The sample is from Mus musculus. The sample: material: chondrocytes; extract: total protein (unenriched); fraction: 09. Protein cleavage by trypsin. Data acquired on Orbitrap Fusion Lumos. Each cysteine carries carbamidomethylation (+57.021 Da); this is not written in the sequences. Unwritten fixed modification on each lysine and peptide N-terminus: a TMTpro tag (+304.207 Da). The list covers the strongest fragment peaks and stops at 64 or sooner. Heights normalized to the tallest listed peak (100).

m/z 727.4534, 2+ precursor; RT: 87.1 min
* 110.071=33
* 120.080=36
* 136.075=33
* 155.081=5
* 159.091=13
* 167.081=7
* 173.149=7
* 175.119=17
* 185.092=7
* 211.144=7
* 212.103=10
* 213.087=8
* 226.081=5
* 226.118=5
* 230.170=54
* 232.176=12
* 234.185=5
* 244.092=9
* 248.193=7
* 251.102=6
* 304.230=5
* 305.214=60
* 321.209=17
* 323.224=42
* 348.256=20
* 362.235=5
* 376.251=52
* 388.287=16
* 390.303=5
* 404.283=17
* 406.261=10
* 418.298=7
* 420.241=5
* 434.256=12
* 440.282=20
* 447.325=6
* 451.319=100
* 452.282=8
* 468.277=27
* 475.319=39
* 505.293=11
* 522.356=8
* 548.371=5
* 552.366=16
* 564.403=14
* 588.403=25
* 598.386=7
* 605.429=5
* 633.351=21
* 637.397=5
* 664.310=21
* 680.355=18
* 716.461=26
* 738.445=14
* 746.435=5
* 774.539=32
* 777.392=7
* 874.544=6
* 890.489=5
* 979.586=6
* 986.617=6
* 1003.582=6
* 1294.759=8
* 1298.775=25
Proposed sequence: AVLQWTK (0.99)
Mods: only the fixed ones | Backbone bonds with an ion: 6 of 6 | Protein: ERO1-like protein alpha (Ero1a, Q8R180) | Observed mass: 1452.892 Da
Fragment assignments: W immonium at 159.091, cleaved tag at 305.214, a1 at 348.256, b1 at 376.251, a2 at 447.325, y1 at 451.319, b2 at 475.319, y2 at 552.366, b3 at 588.403, b4 at 716.461, y3 at 738.445, y5 at 979.586, b6 at 1003.582